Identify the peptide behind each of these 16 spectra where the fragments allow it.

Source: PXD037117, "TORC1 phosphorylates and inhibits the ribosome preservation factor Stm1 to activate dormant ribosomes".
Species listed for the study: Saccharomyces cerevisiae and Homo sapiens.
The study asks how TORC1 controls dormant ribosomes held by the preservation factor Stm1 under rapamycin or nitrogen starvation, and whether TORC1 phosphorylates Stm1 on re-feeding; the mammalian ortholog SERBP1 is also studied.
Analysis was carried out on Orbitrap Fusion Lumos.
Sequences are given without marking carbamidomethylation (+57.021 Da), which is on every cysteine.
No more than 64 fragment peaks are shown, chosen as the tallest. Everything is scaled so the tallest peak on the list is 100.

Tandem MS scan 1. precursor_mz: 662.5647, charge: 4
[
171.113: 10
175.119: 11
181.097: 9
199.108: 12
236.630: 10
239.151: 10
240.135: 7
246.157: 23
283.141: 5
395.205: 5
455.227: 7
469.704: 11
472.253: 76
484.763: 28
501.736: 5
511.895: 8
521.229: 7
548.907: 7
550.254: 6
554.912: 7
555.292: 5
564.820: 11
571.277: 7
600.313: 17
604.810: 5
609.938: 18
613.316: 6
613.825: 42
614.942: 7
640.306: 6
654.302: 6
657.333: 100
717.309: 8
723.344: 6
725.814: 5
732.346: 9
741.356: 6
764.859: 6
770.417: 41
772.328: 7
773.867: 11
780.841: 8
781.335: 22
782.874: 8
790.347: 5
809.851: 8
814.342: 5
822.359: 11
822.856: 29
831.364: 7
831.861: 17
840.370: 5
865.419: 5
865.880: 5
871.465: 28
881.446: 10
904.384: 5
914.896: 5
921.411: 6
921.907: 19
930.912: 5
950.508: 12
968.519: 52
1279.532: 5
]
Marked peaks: no ion series assigned
Sequence: unknown

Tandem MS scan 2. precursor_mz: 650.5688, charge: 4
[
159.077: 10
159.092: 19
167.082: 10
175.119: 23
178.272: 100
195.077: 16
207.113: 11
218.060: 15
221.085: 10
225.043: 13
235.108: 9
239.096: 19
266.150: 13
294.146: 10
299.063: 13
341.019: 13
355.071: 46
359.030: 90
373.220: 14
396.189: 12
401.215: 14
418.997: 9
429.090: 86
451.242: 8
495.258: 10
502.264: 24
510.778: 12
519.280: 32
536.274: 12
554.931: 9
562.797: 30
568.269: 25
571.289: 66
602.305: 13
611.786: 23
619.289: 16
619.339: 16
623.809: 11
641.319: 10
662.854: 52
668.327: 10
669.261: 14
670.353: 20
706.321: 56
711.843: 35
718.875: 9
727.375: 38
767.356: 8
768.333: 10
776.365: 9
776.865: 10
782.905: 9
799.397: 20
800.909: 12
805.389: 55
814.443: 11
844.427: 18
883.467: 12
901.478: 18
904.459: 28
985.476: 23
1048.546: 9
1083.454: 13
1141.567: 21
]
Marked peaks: no ion series assigned
Sequence: not identified

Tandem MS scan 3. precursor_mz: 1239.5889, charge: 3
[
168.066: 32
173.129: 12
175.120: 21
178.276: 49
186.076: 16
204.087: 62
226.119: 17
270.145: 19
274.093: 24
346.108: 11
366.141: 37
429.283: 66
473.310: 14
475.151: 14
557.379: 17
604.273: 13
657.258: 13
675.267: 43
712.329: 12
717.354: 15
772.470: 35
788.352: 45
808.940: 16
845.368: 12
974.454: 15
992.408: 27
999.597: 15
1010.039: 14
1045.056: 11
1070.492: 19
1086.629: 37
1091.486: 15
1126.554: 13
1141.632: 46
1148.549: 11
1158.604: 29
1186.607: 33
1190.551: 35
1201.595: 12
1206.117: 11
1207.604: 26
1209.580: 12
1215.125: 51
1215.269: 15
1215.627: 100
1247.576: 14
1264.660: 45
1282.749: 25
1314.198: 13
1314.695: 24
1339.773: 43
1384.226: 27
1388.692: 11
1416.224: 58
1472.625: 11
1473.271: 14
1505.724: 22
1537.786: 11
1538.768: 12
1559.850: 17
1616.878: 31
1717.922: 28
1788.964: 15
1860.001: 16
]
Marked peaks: 429.28: y4 | 557.38: y5 +K | 772.47: y8 +SGA | 999.60: y11 +GAV | 1086.63: y12 +S | 1282.75: y14 +PV | 1339.77: y15 +G | 1559.85: y17 +GY | 1616.88: y18 +G | 808.94: y18(2+) | 1717.92: y19 +T | 1788.96: y20 +A | 1860.00: y21 +A | 1045.06: y24(2+) +ASA | 1186.61: y27(2+) +GPE | 1215.13: y28(2+) +G | 1264.66: y29(2+) +V | 1314.20: y30(2+) +V | 1416.22: y32(2+) +GM(+15.99) | 1206.12: y28-18(2+) | 1384.23: y32-64(2+) | 270.15: b3-98 | 675.27: b6-98 | 788.35: b7-98 | 845.37: b8-98 | 992.41: b9-98 | 1091.49: b10-98 | 1190.55: b11-98 | 1247.58: b12-98 | 1215.63: y28(2+)+i | 1314.70: y30(2+)+i
Sequence: S(+79.97)LSEM(+15.99)EIGM(+15.99)VVGGPEASAAATGGYGPVSGAVSGAKPGKK (confidence 0.70); alternatively SLS(+79.97)EM(+15.99)EIGM(+15.99)VVGGPEASAAATGGYGPVSGAVSGAKPGKK (confidence 0.25)

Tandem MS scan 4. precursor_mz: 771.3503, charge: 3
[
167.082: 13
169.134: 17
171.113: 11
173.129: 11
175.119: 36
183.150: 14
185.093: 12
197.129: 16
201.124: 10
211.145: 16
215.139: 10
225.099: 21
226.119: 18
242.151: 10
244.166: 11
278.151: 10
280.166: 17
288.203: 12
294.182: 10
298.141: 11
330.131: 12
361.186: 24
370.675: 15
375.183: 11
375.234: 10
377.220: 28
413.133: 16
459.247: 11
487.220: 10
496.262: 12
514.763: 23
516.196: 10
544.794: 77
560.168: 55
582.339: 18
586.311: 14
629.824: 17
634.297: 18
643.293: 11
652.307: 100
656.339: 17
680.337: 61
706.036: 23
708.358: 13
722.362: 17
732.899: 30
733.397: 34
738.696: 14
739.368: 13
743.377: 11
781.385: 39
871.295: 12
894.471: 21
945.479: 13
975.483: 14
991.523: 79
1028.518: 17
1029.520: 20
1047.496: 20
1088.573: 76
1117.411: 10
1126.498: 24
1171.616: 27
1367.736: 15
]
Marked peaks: 175.12: y1 +R | 680.34: y6 | 781.39: y7 +T | 894.47: y8 +I | 991.52: y9 +P | 1088.57: y10 +P | 544.79: y10(2+) | 225.10: b2 +HS | 1171.62: y11-98 | 586.31: y11-98(2+) | 1367.74: y13-98 | 732.90: y14-98(2+) | 652.31: b7-98 | 375.18: b8-98(2+) | 945.48: b10-98 | 1126.50: b11-98 | 738.70: parent-98(3+) | 167.08: internal PS-18 | 169.13: internal PV-28 | 173.13: internal SL-28 | 183.15: internal PI-28 | 185.09: internal PS | 197.13: internal PV | 201.12: internal SL | 211.15: internal PI | 215.14: internal IT | 294.18: internal PPV | 733.40: y14-98(2+)+i
Sequence: HSSGSLT(+79.97)PPVT(+79.97)PPITPSSSFR (confidence 0.70); alternatively HSSGS(+79.97)LTPPVT(+79.97)PPITPSSSFR (confidence 0.20); alternatively HSS(+79.97)GSLTPPVT(+79.97)PPITPSSSFR (confidence 0.10)

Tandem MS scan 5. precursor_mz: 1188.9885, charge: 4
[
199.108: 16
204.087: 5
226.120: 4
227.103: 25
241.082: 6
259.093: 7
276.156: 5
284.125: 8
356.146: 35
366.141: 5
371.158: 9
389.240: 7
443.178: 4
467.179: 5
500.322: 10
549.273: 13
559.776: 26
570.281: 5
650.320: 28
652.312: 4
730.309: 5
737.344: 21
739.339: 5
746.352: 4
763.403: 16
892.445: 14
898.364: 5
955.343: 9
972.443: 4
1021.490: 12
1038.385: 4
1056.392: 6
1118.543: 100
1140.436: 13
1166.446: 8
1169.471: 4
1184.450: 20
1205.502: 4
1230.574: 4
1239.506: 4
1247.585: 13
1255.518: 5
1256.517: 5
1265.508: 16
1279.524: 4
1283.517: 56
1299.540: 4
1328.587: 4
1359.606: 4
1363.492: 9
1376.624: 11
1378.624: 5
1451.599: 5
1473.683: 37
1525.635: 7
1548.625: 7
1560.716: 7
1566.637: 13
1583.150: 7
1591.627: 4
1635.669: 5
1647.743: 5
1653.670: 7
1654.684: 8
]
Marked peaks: no ion series assigned
Sequence: unidentified

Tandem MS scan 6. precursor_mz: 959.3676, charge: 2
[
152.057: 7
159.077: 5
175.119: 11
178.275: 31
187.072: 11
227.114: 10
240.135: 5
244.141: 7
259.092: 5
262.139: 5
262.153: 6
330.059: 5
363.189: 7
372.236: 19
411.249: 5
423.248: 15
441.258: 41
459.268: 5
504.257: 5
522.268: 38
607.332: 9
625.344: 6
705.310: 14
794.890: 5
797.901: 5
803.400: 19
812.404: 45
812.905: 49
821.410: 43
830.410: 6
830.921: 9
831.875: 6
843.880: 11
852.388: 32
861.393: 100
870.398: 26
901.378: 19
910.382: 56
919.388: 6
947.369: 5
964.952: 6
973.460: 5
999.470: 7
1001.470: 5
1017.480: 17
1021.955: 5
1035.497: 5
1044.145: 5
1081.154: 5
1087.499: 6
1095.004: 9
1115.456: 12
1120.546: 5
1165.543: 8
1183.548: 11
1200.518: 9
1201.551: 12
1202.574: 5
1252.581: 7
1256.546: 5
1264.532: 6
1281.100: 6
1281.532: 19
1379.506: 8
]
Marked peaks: 175.12: y1 +R | 262.15: y2 +S | 522.27: y4 +PY | 947.37: y9 | 1115.46: y11 +PA | 1379.51: y13 +PS(+79.97) | 244.14: b2 +SR | 372.24: b3 +K | 504.26: y4-18 | 1017.48: y11-98 | 1281.53: y13-98 | 227.11: b2-17 | 441.26: b4-98 | 705.31: b6-98 | 910.38: parent-98(2+)
Sequence: SRKS(+79.97)PS(+79.97)PAGGGSS(+79.97)PYSR (confidence 0.90); alternatively SRKS(+79.97)PS(+79.97)PAGGGS(+79.97)SPYSR (confidence 0.05)
Calculated mass: 1916.7220 Da
Precursor mass error: -0.7 ppm
Backbone bonds with an ion: 8 of 16

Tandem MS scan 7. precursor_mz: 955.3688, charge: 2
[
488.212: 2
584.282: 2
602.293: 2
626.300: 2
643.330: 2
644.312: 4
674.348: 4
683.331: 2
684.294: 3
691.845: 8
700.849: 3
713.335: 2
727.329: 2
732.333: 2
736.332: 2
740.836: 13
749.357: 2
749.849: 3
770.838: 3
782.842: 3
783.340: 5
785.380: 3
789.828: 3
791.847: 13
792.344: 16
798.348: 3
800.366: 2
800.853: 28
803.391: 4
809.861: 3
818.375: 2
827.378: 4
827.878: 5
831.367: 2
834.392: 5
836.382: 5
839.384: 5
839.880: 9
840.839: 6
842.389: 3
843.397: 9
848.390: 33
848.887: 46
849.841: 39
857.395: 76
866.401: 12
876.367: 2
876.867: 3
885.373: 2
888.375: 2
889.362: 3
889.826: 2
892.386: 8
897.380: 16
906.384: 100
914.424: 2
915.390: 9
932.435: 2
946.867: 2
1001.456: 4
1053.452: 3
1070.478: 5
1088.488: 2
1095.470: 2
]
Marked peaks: 674.35: y6 | 803.39: y7 +E | 932.44: y8 +E | 789.83: y12(2+) | 488.21: b4 | 644.31: b5 +R | 889.83: b14(2+) | 785.38: y7-18 | 914.42: y8-18 | 1001.46: y9-98 | 740.84: y12-98(2+) | 798.35: y13-98(2+) | 626.30: b5-18 | 713.34: b6-98 | 840.84: b14-98(2+) | 906.38: parent-98(2+) | 946.87: parent-17(2+)
Sequence: SEDRRS(+79.97)S(+79.97)EEREAGEI (confidence 0.85); alternatively S(+79.97)EDRRSS(+79.97)EEREAGEI (confidence 0.10)
Calculated mass: 1908.7252 Da
Precursor mass error: -1.1 ppm
Backbone bonds with an ion: 7 of 14

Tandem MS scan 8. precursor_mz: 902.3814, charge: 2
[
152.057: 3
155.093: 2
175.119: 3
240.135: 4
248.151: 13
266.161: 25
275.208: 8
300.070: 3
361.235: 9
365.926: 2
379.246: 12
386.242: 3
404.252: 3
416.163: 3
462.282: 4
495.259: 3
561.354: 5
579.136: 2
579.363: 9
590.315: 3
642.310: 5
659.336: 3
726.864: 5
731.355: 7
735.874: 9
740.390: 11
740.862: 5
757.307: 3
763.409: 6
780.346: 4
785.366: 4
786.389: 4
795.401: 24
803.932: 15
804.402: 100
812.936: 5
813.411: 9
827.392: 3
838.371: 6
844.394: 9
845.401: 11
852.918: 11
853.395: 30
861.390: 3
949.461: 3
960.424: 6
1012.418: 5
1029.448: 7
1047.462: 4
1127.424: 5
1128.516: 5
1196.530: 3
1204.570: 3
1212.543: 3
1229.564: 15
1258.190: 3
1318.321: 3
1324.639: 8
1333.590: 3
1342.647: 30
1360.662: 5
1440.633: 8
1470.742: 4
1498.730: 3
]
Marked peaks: 275.21: y2 +KK | 404.25: y3 +E | 590.32: y5 +GE | 757.31: y6 +S(+79.97) | 266.16: b2 +HK | 379.25: b3 +L | 579.36: b5 +TV | 861.39: b7 +S(+79.97)D | 1047.46: b9 +GE | 386.24: y3-18 | 659.34: y6-98 | 845.40: y8-98 | 960.42: y9-98 | 1127.42: y10-98 | 1440.63: y13-98 | 248.15: b2-18 | 361.24: b3-18 | 462.28: b4-18 | 561.35: b5-18 | 763.41: b7-98 | 1029.45: b9-18 | 780.35: b14-98(2+) | 853.40: parent-98(2+)
Sequence: HKLTVS(+79.97)DGES(+79.97)GEEKK (confidence 0.99)
Calculated mass: 1802.7489 Da
Precursor mass error: -0.4 ppm
Backbone bonds with an ion: 8 of 14

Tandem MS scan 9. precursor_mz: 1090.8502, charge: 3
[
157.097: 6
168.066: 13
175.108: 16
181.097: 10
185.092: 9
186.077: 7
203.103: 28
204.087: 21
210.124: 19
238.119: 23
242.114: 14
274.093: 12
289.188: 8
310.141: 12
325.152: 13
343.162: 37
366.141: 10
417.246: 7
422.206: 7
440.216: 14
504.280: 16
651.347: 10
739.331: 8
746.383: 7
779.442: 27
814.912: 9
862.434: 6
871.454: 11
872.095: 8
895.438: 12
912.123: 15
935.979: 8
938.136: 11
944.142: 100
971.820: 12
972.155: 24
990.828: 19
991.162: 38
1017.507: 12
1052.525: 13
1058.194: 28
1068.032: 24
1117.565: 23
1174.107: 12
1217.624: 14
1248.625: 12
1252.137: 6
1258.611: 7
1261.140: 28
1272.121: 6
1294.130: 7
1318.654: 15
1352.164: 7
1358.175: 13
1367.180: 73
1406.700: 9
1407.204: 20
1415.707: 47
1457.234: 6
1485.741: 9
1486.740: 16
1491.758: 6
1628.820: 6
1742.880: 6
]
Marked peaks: 289.19: y3 +AAK | 417.25: y4 +Q | 504.28: y5 +S | 651.35: y6 +F | 779.44: y7 +K | 1248.63: y11 | 1491.76: y13 +SR | 746.38: y13(2+) | 1628.82: y14 +H | 814.91: y14(2+) | 871.45: y15(2+) +L | 935.98: y16(2+) +E | 1017.51: y17(2+) +Y | 1068.03: y18(2+) +T | 1117.57: y19(2+) +V | 1174.11: y20(2+) +L | 1217.62: y21(2+) +S | 1261.14: y22(2+) +S | 1318.65: y23(2+) +D | 1367.18: y24(2+) +P | 1415.71: y25(2+) +P | 203.10: b2 +TT | 1252.14: y22-18(2+) | 1358.18: y24-18(2+) | 1406.70: y25-18(2+) | 1407.20: y25-17(2+) | 1457.23: y26-98(2+) | 1485.74: y27-98(2+) | 185.09: b2-18 | 242.11: b3-18 | 343.16: b4-98 | 440.22: b5-98 | 739.33: b8-98 | 175.11: a2 | 1058.19: parent-98(3+) | 310.14: internal PPD
Sequence: TTGT(+79.97)PPDSSLVTYELHSRPEQDKFSQAAK (confidence 0.95)
Calculated mass: 3269.5242 Da
Precursor mass error: +1.4 ppm
Backbone bonds with an ion: 20 of 28

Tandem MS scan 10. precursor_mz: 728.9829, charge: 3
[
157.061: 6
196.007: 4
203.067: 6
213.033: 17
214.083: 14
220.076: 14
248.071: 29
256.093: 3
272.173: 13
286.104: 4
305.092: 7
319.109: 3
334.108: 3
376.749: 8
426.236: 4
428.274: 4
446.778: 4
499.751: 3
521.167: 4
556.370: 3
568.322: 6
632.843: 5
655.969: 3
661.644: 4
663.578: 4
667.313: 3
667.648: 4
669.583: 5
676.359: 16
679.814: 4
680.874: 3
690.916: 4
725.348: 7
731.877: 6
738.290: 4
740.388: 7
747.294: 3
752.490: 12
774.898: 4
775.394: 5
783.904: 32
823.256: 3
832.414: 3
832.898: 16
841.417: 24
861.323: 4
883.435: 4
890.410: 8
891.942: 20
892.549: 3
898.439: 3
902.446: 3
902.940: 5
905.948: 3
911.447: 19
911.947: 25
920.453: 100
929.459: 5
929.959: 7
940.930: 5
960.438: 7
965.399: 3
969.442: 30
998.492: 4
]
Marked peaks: 272.17: y2 +PR | 428.27: y3 +R | 556.37: y4 +K | 752.49: y6 +PV | 376.75: y6(2+) | 725.35: y12(2+) | 832.90: y14(2+) +SQ | 890.41: y15(2+) +D | 940.93: y16(2+) +T | 969.44: y17(2+) +G | 248.07: b2 +SC | 305.09: b3 +G | 521.17: b5 +TD | 892.55: y8-98 | 446.78: y8-98(2+) | 568.32: y10-98(2+) | 632.84: y11-98(2+) | 676.36: y12-98(2+) | 740.39: y13-98(2+) | 783.90: y14-98(2+) | 841.42: y15-98(2+) | 891.94: y16-98(2+) | 920.45: y17-98(2+) | 960.44: y17-18(2+) | 220.08: a2 | 203.07: internal DS | 319.11: internal CGT
Sequence: SCGTDSQSENEAS(+79.97)PVKRPR (confidence 0.99)
Calculated mass: 2183.9267 Da
Precursor mass error: +0.1 ppm
Backbone bonds with an ion: 9 of 18

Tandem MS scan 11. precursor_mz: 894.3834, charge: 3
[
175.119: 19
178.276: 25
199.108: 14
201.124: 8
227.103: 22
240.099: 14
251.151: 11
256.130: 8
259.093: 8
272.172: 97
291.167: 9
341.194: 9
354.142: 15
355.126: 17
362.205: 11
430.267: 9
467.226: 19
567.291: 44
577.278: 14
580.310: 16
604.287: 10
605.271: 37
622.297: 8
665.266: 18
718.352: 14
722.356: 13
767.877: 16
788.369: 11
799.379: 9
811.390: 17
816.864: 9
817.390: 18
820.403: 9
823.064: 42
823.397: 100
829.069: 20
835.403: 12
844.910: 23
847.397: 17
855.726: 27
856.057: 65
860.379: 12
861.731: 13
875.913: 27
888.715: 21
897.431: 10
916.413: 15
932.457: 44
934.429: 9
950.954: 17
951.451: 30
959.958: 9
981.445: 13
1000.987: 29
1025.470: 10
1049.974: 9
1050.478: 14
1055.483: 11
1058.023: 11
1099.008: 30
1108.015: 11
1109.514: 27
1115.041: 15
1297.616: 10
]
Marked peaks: no ion series assigned
Sequence: unknown

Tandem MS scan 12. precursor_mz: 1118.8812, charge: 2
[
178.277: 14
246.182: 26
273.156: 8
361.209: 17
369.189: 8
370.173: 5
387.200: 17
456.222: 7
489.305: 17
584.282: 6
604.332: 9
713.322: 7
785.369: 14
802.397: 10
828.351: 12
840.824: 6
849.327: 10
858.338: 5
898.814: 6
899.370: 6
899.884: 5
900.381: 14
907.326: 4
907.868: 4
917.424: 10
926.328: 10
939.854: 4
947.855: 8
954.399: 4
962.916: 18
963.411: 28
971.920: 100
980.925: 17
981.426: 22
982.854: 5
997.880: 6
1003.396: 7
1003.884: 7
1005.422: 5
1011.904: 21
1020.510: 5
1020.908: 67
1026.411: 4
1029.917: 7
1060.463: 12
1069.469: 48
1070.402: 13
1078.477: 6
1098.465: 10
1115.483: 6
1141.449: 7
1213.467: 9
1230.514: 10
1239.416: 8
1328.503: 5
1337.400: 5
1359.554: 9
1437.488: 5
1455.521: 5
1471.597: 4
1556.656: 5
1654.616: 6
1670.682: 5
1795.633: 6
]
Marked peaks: 246.18: y2 +VK | 361.21: y3 +D | 489.31: y4 +K | 604.33: y5 +D | 900.38: y7 +S(+79.97)E | 273.16: b3 +SGK | 387.20: b4 +N | 926.33: b8 | 1337.40: b11 +S(+79.97)ED | 802.40: y7-98 | 917.42: y8-98 | 1213.47: y10-98 | 1328.50: y11-98 | 369.19: b4-18 | 370.17: b4-17 | 456.22: b5-98 | 584.28: b6-98 | 713.32: b7-98 | 828.35: b8-98 | 1239.42: b11-98
Sequence: SGKNS(+79.97)QEDS(+79.97)EDS(+79.97)EDKDVK (confidence 0.99)
Calculated mass: 2235.7495 Da
Precursor mass error: -0.7 ppm
Backbone bonds with an ion: 8 of 17

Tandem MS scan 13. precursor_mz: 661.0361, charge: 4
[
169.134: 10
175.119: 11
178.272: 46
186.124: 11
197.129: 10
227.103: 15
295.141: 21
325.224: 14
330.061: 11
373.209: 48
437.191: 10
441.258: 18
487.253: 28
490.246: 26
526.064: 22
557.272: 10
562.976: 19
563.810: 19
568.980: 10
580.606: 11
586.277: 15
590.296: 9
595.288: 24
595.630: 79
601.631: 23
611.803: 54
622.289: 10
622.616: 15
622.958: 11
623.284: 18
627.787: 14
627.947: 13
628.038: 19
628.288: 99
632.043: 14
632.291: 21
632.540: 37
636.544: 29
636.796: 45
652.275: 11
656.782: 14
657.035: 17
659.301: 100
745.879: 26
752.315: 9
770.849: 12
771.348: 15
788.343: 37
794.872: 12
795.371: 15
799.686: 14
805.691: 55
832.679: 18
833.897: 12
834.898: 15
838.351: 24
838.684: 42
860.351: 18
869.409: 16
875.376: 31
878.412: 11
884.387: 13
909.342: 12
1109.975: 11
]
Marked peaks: no ion series assigned
Sequence: unassigned

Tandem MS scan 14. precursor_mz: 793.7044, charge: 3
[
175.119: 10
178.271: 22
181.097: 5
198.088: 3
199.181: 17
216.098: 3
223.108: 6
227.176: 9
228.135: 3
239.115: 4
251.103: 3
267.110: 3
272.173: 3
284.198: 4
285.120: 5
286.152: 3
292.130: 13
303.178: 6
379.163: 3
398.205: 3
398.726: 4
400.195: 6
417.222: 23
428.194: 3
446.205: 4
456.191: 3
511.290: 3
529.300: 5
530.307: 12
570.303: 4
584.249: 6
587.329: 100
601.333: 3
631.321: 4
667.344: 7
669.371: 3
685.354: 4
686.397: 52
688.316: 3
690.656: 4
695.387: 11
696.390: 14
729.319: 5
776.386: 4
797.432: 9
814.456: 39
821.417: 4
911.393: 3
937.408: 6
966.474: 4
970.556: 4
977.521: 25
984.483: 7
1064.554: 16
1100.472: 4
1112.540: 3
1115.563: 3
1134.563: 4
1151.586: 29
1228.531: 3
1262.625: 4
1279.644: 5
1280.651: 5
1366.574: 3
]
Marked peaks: 175.12: y1 +R | 303.18: y2 +Q | 417.22: y3 +N | 530.31: y4 +I | 587.33: y5 +G | 686.40: y6 +V | 814.46: y7 +Q | 977.52: y8 +Y | 1064.55: y9 +S | 1151.59: y10 +S | 1279.64: y11 +Q | 227.18: b2 +LL | 284.20: b3 +G | 529.30: b6 +SSA | 937.41: b10 | 1100.47: b11 +Y | 1228.53: b12 +Q | 286.15: y2-17 | 400.20: y3-17 | 570.30: y5-17 | 669.37: y6-17 | 797.43: y7-17 | 1134.56: y10-17 | 1262.63: y11-17 | 631.32: y11-18(2+) | 511.29: b6-18 | 685.35: b8-98 | 199.18: a2 | 198.09: internal QS-18 | 216.10: internal QS | 223.11: internal SY-28 | 228.14: internal QV | 251.10: internal SY | 292.13: internal YQ | 379.16: internal YQS | 446.21: internal PGYQ | 1280.65: y11+i
Sequence: LLGSSASS(+79.97)PGYQSSYQVGINQR (confidence 0.80); alternatively LLGSSAS(+79.97)SPGYQSSYQVGINQR (confidence 0.15)

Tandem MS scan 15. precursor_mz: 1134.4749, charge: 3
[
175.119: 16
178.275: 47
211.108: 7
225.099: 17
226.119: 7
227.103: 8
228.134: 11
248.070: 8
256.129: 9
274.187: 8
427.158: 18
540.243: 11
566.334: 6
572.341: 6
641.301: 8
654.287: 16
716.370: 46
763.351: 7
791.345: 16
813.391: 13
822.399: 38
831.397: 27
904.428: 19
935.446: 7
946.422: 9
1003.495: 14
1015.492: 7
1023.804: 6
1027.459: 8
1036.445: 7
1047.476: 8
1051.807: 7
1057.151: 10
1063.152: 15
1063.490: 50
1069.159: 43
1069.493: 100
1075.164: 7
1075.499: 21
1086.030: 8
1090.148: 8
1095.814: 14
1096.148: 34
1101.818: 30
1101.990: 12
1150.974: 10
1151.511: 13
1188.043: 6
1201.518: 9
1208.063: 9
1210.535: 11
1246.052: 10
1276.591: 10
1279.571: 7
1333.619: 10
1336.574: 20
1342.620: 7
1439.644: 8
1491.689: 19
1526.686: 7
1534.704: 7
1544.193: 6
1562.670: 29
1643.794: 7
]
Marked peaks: 175.12: y1 +R | 274.19: y2 +V | 716.37: y6 | 831.40: y7 +D | 946.42: y8 +D | 1047.48: y9 +T | 1210.54: y10 +Y | 225.10: b2 +HS | 427.16: b4 +SD | 540.24: b5 +I | 654.29: b6 +N | 791.35: b7 +H | 904.43: b8 +L | 1003.50: b9 +V | 813.39: y7-18 | 1336.57: y12-98 | 1562.67: y14-98 | 1150.97: y20-98(2+) | 1643.79: b15-98 | 822.40: b15-98(2+) | 935.45: b17-98(2+) | 763.35: a7 | 1101.82: parent-98(3+) | 227.10: internal PE | 228.13: internal IN
Sequence: HSSDINHLVTQGRES(+79.97)PEGS(+79.97)YTDDANQEVR (confidence 0.90); alternatively HSSDINHLVT(+79.97)QGRESPEGS(+79.97)YTDDANQEVR (confidence 0.10)
Calculated mass: 3400.3995 Da
Precursor mass error: +1.0 ppm
Backbone bonds with an ion: 14 of 28

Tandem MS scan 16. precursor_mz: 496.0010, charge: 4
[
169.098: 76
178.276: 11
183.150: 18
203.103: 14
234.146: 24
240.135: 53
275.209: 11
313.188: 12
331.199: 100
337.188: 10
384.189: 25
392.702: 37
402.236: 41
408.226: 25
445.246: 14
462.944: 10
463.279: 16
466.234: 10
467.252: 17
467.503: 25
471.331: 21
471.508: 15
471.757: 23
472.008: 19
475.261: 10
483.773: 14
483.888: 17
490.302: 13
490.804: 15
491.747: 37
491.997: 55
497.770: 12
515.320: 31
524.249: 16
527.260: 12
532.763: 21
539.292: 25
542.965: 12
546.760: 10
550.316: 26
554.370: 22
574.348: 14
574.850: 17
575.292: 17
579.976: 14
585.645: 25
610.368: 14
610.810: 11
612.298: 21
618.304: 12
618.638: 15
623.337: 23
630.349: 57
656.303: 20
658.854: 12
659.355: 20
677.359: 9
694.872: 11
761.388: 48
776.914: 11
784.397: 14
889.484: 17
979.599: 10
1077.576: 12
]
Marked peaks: 234.15: y2 +SK | 331.20: y3 +P | 402.24: y4 +A | 515.32: y5 +L | 630.35: y6 +D | 761.39: y7 +M | 889.48: y8 +K | 445.25: y8(2+) | 550.32: y10(2+) +PI | 575.29: y15(3+) | 618.30: y16(3+) +E | 546.76: b9(2+) | 610.81: b10(2+) +K | 527.26: b13(3+) +MDL | 612.30: b16(3+) +APS | 313.19: y3-18 | 240.14: b2-18 | 784.40: b7-98 | 392.70: b7-98(2+) | 497.77: b9-98(2+) | 776.91: b14-98(2+) | 471.51: parent-98(4+) | 491.75: parent-17(4+) | 169.10: internal AP | 471.76: parent-98(4+)+i | 472.01: parent-98(4+)+2i | 492.00: parent-17(4+)+i | 618.64: y16(3+)+i
Sequence: KETERAS(+79.97)PIKMDLAPSK (confidence 0.95); alternatively KET(+79.97)ERASPIKMDLAPSK (confidence 0.05)
Calculated mass: 1979.9751 Da
Precursor mass error: -0.1 ppm
Backbone bonds with an ion: 11 of 16